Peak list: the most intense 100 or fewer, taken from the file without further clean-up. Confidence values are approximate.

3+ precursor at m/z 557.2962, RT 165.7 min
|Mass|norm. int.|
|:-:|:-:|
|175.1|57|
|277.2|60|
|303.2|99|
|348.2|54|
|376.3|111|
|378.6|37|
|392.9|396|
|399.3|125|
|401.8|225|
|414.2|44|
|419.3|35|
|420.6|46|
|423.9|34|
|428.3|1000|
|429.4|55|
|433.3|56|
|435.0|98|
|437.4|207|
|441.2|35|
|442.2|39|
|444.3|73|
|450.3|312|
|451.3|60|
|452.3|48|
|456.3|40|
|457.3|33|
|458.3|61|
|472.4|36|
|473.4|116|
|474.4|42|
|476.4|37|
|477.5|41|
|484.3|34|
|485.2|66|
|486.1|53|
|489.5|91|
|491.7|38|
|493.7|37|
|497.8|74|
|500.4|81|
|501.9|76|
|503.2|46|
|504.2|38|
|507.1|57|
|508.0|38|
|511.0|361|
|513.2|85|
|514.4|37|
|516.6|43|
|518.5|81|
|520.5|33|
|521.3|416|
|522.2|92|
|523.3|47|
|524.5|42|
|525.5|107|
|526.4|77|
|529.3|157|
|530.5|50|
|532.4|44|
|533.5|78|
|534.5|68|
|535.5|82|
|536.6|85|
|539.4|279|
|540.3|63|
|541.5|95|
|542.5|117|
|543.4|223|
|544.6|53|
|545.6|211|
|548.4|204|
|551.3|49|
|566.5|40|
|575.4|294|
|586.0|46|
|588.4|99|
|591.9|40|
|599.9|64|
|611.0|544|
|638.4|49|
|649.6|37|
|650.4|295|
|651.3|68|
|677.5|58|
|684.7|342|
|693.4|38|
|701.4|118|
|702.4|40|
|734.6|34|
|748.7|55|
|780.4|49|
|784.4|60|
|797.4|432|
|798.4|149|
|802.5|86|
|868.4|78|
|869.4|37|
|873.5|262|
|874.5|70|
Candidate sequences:
1. (tmt)-TGAELTAFEAFQR	99%
Calculated monoisotopic mass: 1668.8674 Da; Precursor mass error: -0.4 ppm; Share of listed intensity explained: 57%; Bond coverage: 9 of 12; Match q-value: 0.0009; Protein: Isoform 5 of Dystonin (Dst, Q91ZU6-5); Measured neutral mass: 1668.867 Da; Residues the ladder does not order: T1-E4
Interpreted peaks: 175.1 y1, 303.2 y2, 450.3 y3, 521.3 y4, 650.4 y5, 797.4 y6, 399.3 y6++, 868.4 y7, 435.0 y7++, 485.2 y8++, 588.4 b4, 701.4 b5, 802.5 b6, 401.8 b6++, 873.5 b7, 437.4 b7++, 511.0 b8++, 575.4 b9++, 611.0 b10++, 684.7 b11++, 392.9 b6-H2O++, 428.3 b7-H2O++, 451.3 y3 isotope, 522.2 y4 isotope, 651.3 y5 isotope, 702.4 b5 isotope, 798.4 y6 isotope, 869.4 y7 isotope, 874.5 b7 isotope

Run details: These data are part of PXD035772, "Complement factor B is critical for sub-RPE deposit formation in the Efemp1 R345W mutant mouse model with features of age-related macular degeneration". Source species: Mus musculus. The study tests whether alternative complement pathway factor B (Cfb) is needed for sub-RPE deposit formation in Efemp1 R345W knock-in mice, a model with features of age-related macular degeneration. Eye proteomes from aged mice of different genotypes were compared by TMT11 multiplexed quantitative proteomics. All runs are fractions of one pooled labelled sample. The protease used was trypsin. Fragmentation was carried out by CID, with Orbitrap Fusion Lumos as the instrument. Expect fragment mass errors of up to 0.5 m/z.